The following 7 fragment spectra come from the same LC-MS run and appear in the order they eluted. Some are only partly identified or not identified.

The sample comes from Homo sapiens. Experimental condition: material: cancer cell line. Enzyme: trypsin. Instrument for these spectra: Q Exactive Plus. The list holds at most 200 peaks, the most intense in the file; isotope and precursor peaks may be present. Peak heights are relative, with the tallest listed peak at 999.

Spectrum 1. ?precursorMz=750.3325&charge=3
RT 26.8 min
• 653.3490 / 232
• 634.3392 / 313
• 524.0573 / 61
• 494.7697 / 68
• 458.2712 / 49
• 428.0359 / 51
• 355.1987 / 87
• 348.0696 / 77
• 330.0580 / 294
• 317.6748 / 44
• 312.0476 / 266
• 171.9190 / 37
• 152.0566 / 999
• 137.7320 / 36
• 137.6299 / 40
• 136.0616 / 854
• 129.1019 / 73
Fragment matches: 634.3392 [y5+], 317.6748 [y5++], 494.7697 [y8++ +PEK]
Putative peptide: GGGGSSSSSSELST[+79.9663]PEKPPHQR
Confidence: very low
Alternatives: GGGGSSSSSSELS[+79.9663]TPEKPPHQR [very low]; GGGGSS[+79.9663]SSSSELSTPEKPPHQR [very low]; GGGGS[+79.9663]SSSSSELSTPEKPPHQR [very low]
Localization is not certain.

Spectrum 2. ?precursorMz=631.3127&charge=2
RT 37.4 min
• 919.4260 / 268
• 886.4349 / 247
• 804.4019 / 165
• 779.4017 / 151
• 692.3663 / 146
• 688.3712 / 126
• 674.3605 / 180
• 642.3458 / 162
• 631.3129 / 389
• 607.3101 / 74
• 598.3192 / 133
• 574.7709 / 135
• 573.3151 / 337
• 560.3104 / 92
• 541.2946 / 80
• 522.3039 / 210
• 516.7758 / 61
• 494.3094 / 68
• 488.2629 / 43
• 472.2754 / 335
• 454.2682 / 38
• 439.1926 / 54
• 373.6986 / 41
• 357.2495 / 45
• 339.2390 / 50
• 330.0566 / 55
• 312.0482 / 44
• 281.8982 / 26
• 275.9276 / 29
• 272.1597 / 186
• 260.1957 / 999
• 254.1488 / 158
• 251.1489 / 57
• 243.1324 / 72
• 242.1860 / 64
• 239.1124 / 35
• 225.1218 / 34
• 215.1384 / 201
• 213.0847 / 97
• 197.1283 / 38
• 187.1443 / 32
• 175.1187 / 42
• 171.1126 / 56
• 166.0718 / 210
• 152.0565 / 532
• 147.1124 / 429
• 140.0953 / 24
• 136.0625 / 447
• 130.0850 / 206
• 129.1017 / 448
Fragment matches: 147.1124 [y1+ +K], 260.1957 [y2+ +L], 472.2754 [y4+ +PD], 439.1926 [y7++ +HTS[+79.9663]], 574.7709 [y10++ +GTL], 171.1126 [b2+ +IG], 272.1597 [b3+ +T], 522.3039 [b5+ +LH], 129.1017 [y1-H2O+], 130.0850 [y1-NH3+], 242.1860 [y2-H2O+], 454.2682 [y4-H2O+], 541.2946 [y5-H3PO4+], 642.3458 [y6-H3PO4+], 779.4017 [y7-H3PO4+], 254.1488 [b3-H2O+], 692.3663 [b7-H3PO4+], 494.3094 [a5+], 631.3129 [precursor++], 187.1443 [internal TL-CO], 197.1283 [internal TL-H2O], 213.0847 [internal PD], 215.1384 [internal TL], 239.1124 [internal HT], 251.1489 [internal LH]
Putative peptide: IGTLHTS[+79.9663]PDLK
Confidence: fairly high
Alternatives: none close
Backbone bonds with an ion: 8 of 10 | From protein: BLOC-2 complex member HPS5 (HPS5, Q9UPZ3) | Taxon: Homo sapiens

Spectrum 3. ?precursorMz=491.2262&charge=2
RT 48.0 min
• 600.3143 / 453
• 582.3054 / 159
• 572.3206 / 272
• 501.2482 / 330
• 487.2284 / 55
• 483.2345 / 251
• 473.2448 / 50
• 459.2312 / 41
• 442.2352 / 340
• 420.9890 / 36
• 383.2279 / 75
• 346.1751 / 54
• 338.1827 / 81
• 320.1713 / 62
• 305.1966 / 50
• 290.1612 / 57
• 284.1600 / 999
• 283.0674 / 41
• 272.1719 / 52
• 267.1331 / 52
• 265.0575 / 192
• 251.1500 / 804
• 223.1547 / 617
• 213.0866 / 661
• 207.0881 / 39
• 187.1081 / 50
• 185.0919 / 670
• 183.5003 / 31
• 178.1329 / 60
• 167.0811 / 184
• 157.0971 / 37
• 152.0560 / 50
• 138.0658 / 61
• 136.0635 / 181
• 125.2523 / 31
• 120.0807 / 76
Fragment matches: 283.0674 [y2+ +S[+79.9663]P], 251.1500 [b2+ +HL], 338.1827 [b3+ +S], 501.2482 [b4+ +Y], 600.3143 [b5+ +V], 185.0919 [y2-H3PO4+], 265.0575 [y2-H2O+], 284.1600 [y3-H3PO4+], 383.2279 [y4-H3PO4+], 320.1713 [b3-H2O+], 483.2345 [b4-H2O+], 582.3054 [b5-H2O+], 223.1547 [a2+], 572.3206 [a5+], 442.2352 [precursor-H3PO4++]
Putative peptide: HLSYVVS[+79.9663]P
Confidence: high
Alternatives: none close
Backbone bonds with an ion: 5 of 7 | From protein: ERBB receptor feedback inhibitor 1 (ERRFI1, Q9UJM3) | Taxon: Homo sapiens

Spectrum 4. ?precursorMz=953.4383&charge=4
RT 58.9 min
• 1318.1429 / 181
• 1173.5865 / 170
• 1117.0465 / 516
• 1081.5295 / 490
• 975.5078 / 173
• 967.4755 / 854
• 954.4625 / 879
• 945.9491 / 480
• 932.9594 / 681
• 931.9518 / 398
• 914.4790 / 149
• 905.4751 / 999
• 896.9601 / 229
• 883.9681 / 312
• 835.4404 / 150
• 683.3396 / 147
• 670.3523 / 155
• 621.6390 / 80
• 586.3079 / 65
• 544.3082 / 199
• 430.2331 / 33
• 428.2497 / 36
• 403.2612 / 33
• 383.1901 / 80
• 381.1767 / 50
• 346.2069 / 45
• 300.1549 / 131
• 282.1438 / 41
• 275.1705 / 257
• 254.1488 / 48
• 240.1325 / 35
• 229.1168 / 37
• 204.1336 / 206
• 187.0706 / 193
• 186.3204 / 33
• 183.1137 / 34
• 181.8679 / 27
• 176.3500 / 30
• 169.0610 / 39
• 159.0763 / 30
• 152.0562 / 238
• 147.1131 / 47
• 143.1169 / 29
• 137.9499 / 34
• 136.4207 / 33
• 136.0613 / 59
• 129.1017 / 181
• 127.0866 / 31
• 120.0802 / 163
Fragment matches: 147.1131 [y1+ +K], 204.1336 [y2+ +G], 275.1705 [y3+ +A], 346.2069 [y4+ +A], 544.3082 [y6+ +PT], 428.2497 [b4+], 931.9518 [b19++], 621.6390 [b19+++], 967.4755 [b20++ +A], 1081.5295 [b22++ +ID], 1117.0465 [b23++ +A], 1173.5865 [b24++ +L], 1318.1429 [b27++ +SSD], 129.1017 [y1-H2O+], 430.2331 [y5-NH3+], 670.3523 [y8-H3PO4+], 240.1325 [b2-H2O+], 159.0763 [internal TG], 169.0610 [internal EG-H2O], 187.0706 [internal EG], 229.1168 [internal ID], 282.1438 [internal EGI-H2O], 300.1549 [internal EGI], 381.1767 [internal PPAD], 383.1901 [internal IGPD], 120.0802 [imm. F]
Putative peptide: KEGITGPPADSSKPIGPDDAIDALSSDFTC[+57.0215]GS[+79.9663]PTAAGK
Confidence: fairly high
Alternatives: none close
Backbone bonds with an ion: 12 of 37 | From protein: Calpastatin (CAST, P20810) | Taxon: Homo sapiens

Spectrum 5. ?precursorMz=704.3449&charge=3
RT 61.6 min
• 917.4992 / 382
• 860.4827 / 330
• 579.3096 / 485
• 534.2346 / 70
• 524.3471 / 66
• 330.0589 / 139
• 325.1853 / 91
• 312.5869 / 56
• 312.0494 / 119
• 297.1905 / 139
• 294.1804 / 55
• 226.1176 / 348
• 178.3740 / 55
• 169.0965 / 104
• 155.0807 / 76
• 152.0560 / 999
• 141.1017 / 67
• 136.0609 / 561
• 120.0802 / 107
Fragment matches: 294.1804 [y2+ +FK], 579.3096 [y5+ +PST], 860.4827 [y8+ +PAL], 917.4992 [y9+ +G], 226.1176 [internal GPA], 325.1853 [internal VGPA], 120.0802 [imm. F]
Putative peptide: S[+79.9663]HSTGFIEGVVGPALPSTFK
Confidence: low
Alternatives: SHS[+79.9663]TGFIEGVVGPALPSTFK [very low]; SHST[+79.9663]GFIEGVVGPALPSTFK [very low]
Localization is not certain.

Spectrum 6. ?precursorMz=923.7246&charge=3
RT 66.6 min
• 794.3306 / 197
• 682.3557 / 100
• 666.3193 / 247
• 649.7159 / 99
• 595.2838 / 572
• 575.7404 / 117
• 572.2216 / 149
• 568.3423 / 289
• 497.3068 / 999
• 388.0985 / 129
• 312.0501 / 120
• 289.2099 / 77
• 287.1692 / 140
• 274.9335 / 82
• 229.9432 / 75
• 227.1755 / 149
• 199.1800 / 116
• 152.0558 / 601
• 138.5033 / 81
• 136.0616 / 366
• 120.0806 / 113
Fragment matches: 595.2838 [y5+], 666.3193 [y6+ +A], 227.1755 [b2+ +LI], 287.1692 [y3-H3PO4+], 497.3068 [y5-H3PO4+], 568.3423 [y6-H3PO4+], 199.1800 [a2+], 120.0806 [imm. F]
Putative peptide: LILTDSGSAPTFC[+57.0215]S[+79.9663]DDEDVAPLS[+79.9663]AK
Confidence: very low
Alternatives: LILTDSGS[+79.9663]APTFC[+57.0215]SDDEDVAPLS[+79.9663]AK [very low]; LILTDS[+79.9663]GSAPTFC[+57.0215]SDDEDVAPLS[+79.9663]AK [very low]; LILTDSGSAPT[+79.9663]FC[+57.0215]SDDEDVAPLS[+79.9663]AK [very low]
Localization is not certain.

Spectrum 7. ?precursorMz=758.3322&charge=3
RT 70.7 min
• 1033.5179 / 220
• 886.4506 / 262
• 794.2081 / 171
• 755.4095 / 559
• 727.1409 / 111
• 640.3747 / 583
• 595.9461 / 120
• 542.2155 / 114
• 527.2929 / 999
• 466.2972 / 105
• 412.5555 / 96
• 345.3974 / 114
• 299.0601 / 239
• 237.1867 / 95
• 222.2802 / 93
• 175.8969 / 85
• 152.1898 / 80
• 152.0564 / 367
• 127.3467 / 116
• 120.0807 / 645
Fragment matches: 527.2929 [y5+], 640.3747 [y6+ +L], 755.4095 [y7+ +D], 886.4506 [y8+ +M], 1033.5179 [y9+ +F], 542.2155 [internal PAEED], 120.0807 [imm. F]
Putative peptide: S[+79.9663]PYSPAEEDALFMDLPTGPR
Confidence: low
Alternatives: SPYS[+79.9663]PAEEDALFMDLPTGPR [very low]; SPY[+79.9663]SPAEEDALFMDLPTGPR [very low]
Localization is not certain.
From protein: Pleckstrin homology domain-containing family A member 7 (PLEKHA7, Q6IQ23) | Taxon: Homo sapiens